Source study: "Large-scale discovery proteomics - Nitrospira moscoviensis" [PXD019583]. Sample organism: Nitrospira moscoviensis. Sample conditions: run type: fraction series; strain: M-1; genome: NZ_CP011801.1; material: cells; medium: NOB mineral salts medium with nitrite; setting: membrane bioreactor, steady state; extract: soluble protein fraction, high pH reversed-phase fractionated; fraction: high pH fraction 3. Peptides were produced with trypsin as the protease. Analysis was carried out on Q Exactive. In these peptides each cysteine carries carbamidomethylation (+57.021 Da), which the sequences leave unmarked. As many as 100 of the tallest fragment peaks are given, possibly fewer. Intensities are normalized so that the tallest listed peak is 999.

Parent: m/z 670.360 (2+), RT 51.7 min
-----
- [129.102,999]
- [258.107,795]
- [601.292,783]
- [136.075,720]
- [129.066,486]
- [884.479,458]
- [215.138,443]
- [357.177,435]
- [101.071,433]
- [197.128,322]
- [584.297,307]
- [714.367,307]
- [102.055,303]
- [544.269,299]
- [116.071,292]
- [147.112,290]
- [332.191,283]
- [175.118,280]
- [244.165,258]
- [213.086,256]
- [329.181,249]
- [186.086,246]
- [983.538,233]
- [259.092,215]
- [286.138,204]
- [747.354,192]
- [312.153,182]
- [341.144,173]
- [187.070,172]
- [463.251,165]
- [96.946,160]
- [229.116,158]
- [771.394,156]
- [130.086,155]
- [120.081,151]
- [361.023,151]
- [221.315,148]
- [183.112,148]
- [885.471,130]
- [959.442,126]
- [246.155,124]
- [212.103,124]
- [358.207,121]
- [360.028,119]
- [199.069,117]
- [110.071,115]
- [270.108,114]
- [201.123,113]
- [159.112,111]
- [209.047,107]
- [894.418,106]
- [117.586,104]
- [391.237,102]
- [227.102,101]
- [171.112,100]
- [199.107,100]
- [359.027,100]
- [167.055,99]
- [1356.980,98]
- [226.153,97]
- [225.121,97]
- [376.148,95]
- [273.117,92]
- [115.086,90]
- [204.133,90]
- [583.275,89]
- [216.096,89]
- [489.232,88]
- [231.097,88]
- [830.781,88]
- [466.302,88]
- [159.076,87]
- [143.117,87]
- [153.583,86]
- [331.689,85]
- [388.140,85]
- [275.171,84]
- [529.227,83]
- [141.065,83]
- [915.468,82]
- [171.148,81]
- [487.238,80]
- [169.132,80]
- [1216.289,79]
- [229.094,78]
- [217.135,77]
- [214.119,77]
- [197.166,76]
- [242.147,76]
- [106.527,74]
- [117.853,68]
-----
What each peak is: 101.071 a2 | 102.055 Imm-E | 129.066 b2 | 129.102 y1-H2O | 130.086 y1-NH3 | 147.112 y1 | 186.086 int(GAG) | 204.133 y2 | 258.107 b3 | 270.108 int(GPN(deam)) | 275.171 y3 | 286.138 int(GEV) | 329.181 a4 | 332.191 y4 | 341.144 int(PN(deam)GA) | 357.177 b4 | 544.269 y6 | 601.292 y7 | 714.367 y8 | 884.479 y10 | 983.538 y11
Proposed peptide: AGEVVGLLGPN(deam)GAGK 0.98
Mods: deamidation on N11
Cleavages seen: 11 of 14
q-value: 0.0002
From protein: Putative lipopolysaccharide transport protein B: ATP-binding component of ABC superfamily (lptB, A0A0K2G9P8)
Organism: Nitrospira moscoviensis
Observed mass: 1338.705 Da